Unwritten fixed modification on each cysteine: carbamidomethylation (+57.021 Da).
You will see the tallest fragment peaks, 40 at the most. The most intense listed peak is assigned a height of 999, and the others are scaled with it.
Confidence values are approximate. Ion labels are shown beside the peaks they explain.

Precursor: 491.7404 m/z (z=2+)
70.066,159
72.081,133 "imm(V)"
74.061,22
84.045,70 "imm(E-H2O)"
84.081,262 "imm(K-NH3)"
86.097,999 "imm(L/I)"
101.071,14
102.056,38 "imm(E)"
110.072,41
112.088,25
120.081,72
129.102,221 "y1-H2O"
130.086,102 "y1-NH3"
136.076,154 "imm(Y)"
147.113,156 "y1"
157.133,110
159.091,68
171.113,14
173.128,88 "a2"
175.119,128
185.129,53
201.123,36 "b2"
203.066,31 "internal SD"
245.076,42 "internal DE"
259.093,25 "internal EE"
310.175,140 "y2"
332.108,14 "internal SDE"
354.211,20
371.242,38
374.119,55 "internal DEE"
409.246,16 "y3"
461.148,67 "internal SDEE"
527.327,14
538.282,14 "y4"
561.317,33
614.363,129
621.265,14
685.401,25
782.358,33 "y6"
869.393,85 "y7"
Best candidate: LSDEEVYK - 98%
Monoisotopic mass: 981.4655 Da | Precursor mass error: +0.8 ppm | Matched intensity: 74% | Bond coverage: 6 of 7 | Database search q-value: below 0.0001 | Protein's organism: Arabidopsis thaliana | Neutral mass: 981.466 Da

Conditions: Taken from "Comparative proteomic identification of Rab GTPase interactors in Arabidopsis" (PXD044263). Source organism: Arabidopsis thaliana. Experimental condition: strain: Col-0; material: roots; treatment: naphthyl acetic acid; dose: 5 µM; time: 3 days after treatment (17 days growth); medium: 0.3x Murashige and Skoog, 1% sucrose, liquid; extract: anti-GFP co-immunoprecipitation of crosslinked microsomes. The digest was prepared with trypsin. The spectra were recorded on Q Exactive.